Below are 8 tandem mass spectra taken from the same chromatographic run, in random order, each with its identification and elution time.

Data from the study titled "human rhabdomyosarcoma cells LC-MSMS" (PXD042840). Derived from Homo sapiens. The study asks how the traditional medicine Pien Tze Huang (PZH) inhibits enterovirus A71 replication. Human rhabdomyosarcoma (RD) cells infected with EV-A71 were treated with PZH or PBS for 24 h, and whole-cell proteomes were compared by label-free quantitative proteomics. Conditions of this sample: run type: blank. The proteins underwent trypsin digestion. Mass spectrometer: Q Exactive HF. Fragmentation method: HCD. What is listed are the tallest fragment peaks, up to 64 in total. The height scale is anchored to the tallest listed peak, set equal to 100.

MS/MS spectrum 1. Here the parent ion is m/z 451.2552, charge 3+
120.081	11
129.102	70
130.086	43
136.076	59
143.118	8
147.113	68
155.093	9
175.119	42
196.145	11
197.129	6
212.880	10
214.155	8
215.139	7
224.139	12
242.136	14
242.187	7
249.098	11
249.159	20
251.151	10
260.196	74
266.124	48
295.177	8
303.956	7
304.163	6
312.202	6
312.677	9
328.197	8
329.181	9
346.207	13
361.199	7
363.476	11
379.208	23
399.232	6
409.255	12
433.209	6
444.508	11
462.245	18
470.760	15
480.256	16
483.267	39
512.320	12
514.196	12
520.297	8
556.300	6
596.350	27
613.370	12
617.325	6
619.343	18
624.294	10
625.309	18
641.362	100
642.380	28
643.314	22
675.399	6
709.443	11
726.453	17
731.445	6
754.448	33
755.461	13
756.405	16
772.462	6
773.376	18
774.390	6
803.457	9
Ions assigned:
ion	m/z
y1	147.113
y3	346.207
y4	483.267
y4(2+)	242.136
y5	596.350
b2	266.124
b3	379.208
b4	480.256
b5	643.314
b6	756.405
y1-H2O	129.102
y1-NH3	130.086
y3-H2O	328.197
y3-NH3	329.181
b2-NH3	249.098
b3-H2O	361.199
b4-H2O	462.245
b5-H2O	625.309
imm(Y)	136.076
Rank 1: HQITYLIHQAK [high, 99%]
Eluted at 24.2 min

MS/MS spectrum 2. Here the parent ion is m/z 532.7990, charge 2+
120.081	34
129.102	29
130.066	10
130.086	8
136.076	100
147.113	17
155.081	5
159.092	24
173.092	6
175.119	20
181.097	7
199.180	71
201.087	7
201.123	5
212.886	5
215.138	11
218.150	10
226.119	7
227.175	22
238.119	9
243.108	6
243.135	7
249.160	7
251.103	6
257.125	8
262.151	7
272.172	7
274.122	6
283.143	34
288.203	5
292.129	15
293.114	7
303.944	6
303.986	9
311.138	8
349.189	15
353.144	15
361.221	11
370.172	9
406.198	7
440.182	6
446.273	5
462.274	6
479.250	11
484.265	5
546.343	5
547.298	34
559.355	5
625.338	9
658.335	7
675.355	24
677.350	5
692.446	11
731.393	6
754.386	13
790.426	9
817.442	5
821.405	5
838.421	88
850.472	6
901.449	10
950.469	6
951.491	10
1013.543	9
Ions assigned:
ion	m/z
y1	175.119
y2	262.151
y3	361.221
y4	547.298
y5	675.355
y6	838.421
b2	227.175
y5-NH3	658.335
a2	199.180
internal YQ	292.129
imm(Y)	136.076
imm(W)	159.092
Rank 1: LIYQWVSR [high, 99%]
Eluted at 45.7 min

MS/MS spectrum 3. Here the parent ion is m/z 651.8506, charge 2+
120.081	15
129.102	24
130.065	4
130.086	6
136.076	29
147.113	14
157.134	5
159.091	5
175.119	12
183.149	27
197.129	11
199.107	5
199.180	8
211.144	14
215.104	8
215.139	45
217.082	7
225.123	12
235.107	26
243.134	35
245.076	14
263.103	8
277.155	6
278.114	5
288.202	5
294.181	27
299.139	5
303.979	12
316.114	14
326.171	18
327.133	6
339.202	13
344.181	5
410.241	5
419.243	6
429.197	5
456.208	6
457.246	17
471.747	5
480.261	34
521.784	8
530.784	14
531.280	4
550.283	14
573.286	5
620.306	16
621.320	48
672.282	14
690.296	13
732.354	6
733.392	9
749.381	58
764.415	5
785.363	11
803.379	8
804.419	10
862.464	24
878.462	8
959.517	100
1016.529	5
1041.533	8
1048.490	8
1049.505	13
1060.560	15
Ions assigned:
ion	m/z
y1	175.119
y2	288.202
y3	419.243
y4	550.283
y5	621.320
y6	749.381
y7	862.464
y8	959.517
y8(2+)	480.261
y9	1060.560
y9(2+)	530.784
b2	243.134
b3	344.181
y6-NH3	732.354
y8-NH3(2+)	471.747
y9-H2O(2+)	521.784
b2-H2O	225.123
b3-H2O	326.171
a2	215.139
internal PL-CO	183.149
internal TP	199.107
internal PL	211.144
internal PLQ	339.202
internal PLQA	410.241
Rank 1: ELTPLQAMMLR [high, 99%]
Apparently also in the isolation window: ETKDTDIVDEAIYYFK (3+), giving y1 147.113, y2 294.181, y3 457.246, y4 620.306, b6 690.296, y5 733.392, b7 803.379, y8 1048.490
Eluted at 65.9 min

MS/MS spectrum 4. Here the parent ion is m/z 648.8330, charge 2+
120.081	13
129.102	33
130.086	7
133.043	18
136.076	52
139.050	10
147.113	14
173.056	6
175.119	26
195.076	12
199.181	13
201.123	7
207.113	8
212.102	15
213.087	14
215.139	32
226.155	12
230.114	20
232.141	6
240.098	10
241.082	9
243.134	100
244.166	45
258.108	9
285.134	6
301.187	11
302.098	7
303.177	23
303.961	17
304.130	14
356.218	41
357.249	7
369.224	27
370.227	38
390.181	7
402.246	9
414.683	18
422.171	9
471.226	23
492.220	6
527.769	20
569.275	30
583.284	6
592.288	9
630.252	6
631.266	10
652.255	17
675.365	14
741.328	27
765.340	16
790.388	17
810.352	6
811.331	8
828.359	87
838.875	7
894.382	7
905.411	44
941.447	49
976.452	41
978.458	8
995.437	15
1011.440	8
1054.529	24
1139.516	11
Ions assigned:
ion	m/z
y1	175.119
y2	303.177
y4	569.275
y6	741.328
y7	828.359
y7(2+)	414.683
y8	941.447
y8(2+)	471.226
y9	1054.529
y9(2+)	527.769
y10(2+)	592.288
b2	243.134
b3	356.218
y7-H2O	810.352
y7-NH3	811.331
y10-H2O(2+)	583.284
a2	215.139
internal GD	173.056
internal LS	201.123
internal EQ-CO	230.114
internal EQ-H2O	240.098
internal EQ	258.108
Rank 1: LEILSGDHEQR [high, 99%]
Apparently also in the isolation window: GTYADDC[+57.0215]LVQR (2+), giving y3 402.246, y5 675.365, y6 790.388, y7 905.411, y8 976.452, y9 1139.516
Eluted at 26.3 min

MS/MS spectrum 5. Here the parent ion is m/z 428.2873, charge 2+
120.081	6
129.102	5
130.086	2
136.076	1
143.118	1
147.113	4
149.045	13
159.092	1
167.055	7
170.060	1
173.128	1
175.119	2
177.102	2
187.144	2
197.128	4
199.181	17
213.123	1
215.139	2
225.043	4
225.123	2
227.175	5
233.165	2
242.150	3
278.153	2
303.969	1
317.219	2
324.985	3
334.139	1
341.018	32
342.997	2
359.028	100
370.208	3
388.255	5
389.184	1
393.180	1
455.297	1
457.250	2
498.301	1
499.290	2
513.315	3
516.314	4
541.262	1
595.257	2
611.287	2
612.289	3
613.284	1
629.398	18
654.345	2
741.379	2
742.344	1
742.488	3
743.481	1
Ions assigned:
ion	m/z
y1	147.113
y3	317.219
y4	388.255
y5	516.314
y6	629.398
y7	742.488
b2	227.175
y1-H2O	129.102
y1-NH3	130.086
y5-NH3	499.290
a2	199.181
internal AGI	242.150
internal IQAG	370.208
Rank 1: LIIQAGIK [high, 99%]
Eluted at 37.8 min

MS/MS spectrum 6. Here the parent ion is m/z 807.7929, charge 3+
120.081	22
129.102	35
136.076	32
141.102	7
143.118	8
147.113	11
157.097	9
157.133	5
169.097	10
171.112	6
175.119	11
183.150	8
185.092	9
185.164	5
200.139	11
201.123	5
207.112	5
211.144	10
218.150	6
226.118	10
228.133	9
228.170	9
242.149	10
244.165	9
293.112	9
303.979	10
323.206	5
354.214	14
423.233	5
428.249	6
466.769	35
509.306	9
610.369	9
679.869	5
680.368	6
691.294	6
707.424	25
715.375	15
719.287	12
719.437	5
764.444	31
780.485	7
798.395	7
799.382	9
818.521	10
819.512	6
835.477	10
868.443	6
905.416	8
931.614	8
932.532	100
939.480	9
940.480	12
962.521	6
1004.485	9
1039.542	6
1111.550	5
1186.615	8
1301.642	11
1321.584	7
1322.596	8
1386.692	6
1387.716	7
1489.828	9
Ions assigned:
ion	m/z
y1	175.119
y5	610.369
y6	707.424
y6(2+)	354.214
y7	764.444
y8	835.477
y9	932.532
y9(2+)	466.769
b2	185.092
b5	509.306
b7	719.437
b8	818.521
b14	1489.828
b13-H2O(2+)	679.869
b13-NH3(2+)	680.368
a2	157.097
internal PA-CO	141.102
internal PA	169.097
internal PI-CO	183.150
internal SL	201.123
internal PI	211.144
internal PQ	226.118
internal KV	228.170
internal IQ	242.149
internal PPK	323.206
Rank 1: SPPKVPIVIQDDSLPAGPPPQIR [high, 99%]
Eluted at 55.5 min

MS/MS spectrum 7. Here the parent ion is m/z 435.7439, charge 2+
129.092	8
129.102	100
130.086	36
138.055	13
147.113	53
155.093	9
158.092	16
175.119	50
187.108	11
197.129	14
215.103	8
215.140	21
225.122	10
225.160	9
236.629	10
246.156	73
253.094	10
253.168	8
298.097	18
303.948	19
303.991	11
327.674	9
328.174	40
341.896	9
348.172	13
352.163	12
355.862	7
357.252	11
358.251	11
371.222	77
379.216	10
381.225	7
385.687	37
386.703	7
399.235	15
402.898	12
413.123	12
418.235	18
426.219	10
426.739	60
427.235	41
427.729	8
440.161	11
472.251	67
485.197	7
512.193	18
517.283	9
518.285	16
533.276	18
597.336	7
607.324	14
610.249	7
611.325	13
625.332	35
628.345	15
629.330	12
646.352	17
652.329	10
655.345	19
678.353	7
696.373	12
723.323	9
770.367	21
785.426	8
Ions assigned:
ion	m/z
y1	175.119
y2	246.156
y4	472.251
y4(2+)	236.629
y6(2+)	371.222
b3	399.235
b5	625.332
b6	696.373
y1-NH3	158.092
y5-NH3	611.325
b2-H2O	225.122
b3-H2O	381.225
b5-H2O	607.324
b6-H2O	678.353
a2	215.140
a5	597.336
parent-H2O(2+)	426.739
Rank 1: ELRPEAR [high, 99%]
Apparently also in the isolation window: VDHC[+57.0215]PIK (2+), giving y1 147.113, b2 215.103, b3 352.163, y3 357.252, b4 512.193, y4 517.283
Eluted at 12.6 min

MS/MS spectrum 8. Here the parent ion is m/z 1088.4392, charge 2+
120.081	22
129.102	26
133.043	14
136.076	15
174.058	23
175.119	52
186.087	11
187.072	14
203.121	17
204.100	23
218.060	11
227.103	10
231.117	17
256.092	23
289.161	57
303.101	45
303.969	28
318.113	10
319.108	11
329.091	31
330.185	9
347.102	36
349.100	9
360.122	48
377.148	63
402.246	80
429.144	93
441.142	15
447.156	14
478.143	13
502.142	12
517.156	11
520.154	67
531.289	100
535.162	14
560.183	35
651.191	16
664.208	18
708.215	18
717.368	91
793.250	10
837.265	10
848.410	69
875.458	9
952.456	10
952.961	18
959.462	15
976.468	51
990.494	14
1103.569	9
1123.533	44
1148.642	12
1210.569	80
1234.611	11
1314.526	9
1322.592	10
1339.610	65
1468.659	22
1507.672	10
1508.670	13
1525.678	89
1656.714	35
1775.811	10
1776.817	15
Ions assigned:
ion	m/z
y1	175.119
y2	289.161
y3	402.246
y4	531.289
y5	717.368
y6	848.410
y7	976.468
y8	1123.533
y9	1210.569
y10	1339.610
y11	1468.659
y12	1525.678
y13	1656.714
b1	174.058
b2	303.101
b3	360.122
b4	520.154
b5	651.191
b6	708.215
b7	837.265
y10-NH3	1322.592
y12-H2O	1507.672
b4-H2O	502.142
internal EG	187.072
internal GC[+57.0215]	218.060
internal MGE	318.113
internal EGC[+57.0215]-H2O	329.091
internal EGC[+57.0215]	347.102
internal GC[+57.0215]M	349.100
internal MGEE	447.156
internal EGC[+57.0215]M	478.143
imm(F)	120.081
imm(C(cam))	133.043
y12-H2O 13C	1508.670
Rank 1: [+42.0106]-MEGC[+57.0215]MGEESFQMWELNR [high, 99%]
Eluted at 70.2 min